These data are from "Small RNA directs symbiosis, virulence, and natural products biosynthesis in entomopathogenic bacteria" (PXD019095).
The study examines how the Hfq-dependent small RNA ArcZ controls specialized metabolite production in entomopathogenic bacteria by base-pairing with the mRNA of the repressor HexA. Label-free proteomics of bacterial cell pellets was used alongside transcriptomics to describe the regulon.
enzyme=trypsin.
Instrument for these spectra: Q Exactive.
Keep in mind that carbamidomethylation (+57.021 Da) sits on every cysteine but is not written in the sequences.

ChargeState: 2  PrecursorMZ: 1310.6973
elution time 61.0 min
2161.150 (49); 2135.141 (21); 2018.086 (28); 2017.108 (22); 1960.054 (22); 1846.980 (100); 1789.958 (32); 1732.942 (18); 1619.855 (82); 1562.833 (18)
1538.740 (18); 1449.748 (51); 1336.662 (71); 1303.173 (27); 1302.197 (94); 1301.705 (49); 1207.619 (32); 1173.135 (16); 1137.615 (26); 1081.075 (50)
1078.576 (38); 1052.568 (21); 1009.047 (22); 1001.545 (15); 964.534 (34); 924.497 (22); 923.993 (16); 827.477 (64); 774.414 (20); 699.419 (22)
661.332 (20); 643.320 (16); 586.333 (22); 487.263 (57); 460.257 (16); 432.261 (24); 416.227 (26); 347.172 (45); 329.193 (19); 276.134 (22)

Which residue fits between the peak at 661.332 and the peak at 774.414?
The separation is 113.082, consistent with leucine or isoleucine (L/I) at residue mass 113.084.

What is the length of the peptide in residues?
28 residues long.

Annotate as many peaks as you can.
329.193 = y3+, 416.227 = y4+, 487.263 = y5+, 586.333 = y6+, 699.419 = y7+, 827.477 = y9+, 964.534 = y10+, 1078.576 = y11+, 1207.619 = y12+, 1336.662 = y13+, 1449.748 = y14+, 1562.833 = y15+, 1619.855 = y16+, 1732.942 = y17+, 1789.958 = y18+, 1846.980 = y19+, 923.993 = y19++, 1960.054 = y20+, 1009.047 = y21++, 1052.568 = y22++, 2161.150 = y23+, 1081.075 = y23++, 1137.615 = y24++, 1173.135 = y25++, 276.134 = b3+, 347.172 = b4+, 460.257 = b5+, 661.332 = b8+, 774.414 = b9+, 1001.545 = b12+, 643.320 = b8-H2O+, 432.261 = a5+, 1301.705 = p-H2O++, 1302.197 = p-NH3++, 924.497 = y19++ isotope

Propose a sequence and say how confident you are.
FGAAIGSGIGGLGLIEENHGALVASGPR
Confidence: 0.99
Competing matches: none

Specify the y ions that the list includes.
y3, y4, y5, y6, y7, y9, y10, y11, y12, y13, y14, y15, y16, y17, y18, y19, y20, y21, y22, y23, y24 and y25.